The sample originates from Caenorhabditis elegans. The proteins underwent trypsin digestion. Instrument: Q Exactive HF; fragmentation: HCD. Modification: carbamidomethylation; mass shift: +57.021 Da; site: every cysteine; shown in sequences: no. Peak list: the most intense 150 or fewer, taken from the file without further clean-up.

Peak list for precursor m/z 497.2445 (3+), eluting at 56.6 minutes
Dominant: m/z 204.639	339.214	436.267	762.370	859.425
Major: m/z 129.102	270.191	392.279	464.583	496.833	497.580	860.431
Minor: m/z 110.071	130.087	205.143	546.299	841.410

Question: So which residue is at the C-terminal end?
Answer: K, that is, lysine.

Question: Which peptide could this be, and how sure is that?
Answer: RIS(+79.97)PPPSENREK [0.99]

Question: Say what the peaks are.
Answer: y1-H2O (129.102), y1-NH3 (130.087), b2 (270.191), b3-H3PO4 (339.214), b4-H3PO4 (436.267), p-H3PO4 3+ (464.583), y4 (546.299), y6 (762.370), y7-H2O (841.410), y7 (859.425), y7 M+1 (860.431)

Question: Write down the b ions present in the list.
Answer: b2.